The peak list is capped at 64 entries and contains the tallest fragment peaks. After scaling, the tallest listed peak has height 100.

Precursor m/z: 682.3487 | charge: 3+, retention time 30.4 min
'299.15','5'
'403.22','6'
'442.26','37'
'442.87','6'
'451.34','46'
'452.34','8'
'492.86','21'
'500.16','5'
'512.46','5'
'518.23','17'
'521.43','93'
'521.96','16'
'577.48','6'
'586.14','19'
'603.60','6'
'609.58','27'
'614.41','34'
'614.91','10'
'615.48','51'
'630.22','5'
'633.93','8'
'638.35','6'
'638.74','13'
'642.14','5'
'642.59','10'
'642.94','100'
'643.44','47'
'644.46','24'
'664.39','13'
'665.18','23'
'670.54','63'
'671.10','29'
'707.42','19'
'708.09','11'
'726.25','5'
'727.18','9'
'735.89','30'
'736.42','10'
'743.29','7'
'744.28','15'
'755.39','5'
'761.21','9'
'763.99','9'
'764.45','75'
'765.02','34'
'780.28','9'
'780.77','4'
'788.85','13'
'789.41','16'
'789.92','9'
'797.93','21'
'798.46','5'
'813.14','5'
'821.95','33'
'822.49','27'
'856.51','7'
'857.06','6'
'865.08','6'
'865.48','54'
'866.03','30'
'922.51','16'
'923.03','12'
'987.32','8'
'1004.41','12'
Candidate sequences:
1) NSNSDGGEGGEGTK[+304.2071]K[+304.2071] (0.99)
Modified residues: a TMTpro tag on K14 and a TMTpro tag on K15 | Formula: C70[13C]14H139N21[15N]4O33 | Precursor error: -3.7 ppm | Intensity explained: 58% | Bond coverage: 13 of 14 | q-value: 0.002 | From protein: ADP-ribosylation factor GTPase-activating protein 1 (ARFGAP1, Q8N6T3) | Protein positions: 375-389 | Organism: Homo sapiens | Observed mass: 2044.024 Da | Residues whose order the peaks leave open: N1-S2
Annotation: {"299.15": "b3-NH3+", "403.22": "b4+", "442.26": "y2++", "451.34": "y1+", "452.34": "y1+ isotope", "492.86": "y3++", "500.16": "b5-H2O+", "518.23": "b5+", "521.43": "y4++", "586.14": "y5++", "614.41": "y6++", "615.48": "y13+++", "633.93": "y7-H2O++", "642.94": "y7++", "707.42": "y8++", "735.89": "y9++", "743.29": "b8-H2O+", "761.21": "b8+", "764.45": "y10++", "788.85": "b14-H2O++", "797.93": "b14++", "821.95": "y11++", "856.51": "y12-H2O++", "865.48": "y12++", "922.51": "y13++", "987.32": "b11-NH3+", "1004.41": "b11+"}

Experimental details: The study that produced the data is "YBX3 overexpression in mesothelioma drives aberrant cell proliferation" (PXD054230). Taxon: Homo sapiens. Recorded for this sample: material: cultured cells; mixed conditions: mesothelioma patient-derived cell lines 7T, 8T, 13T and healthy primary control cells. Digestion: trypsin. Precursors were fragmented using CID; instrument: Orbitrap Fusion Lumos. Expect fragment mass errors of up to 0.5 m/z.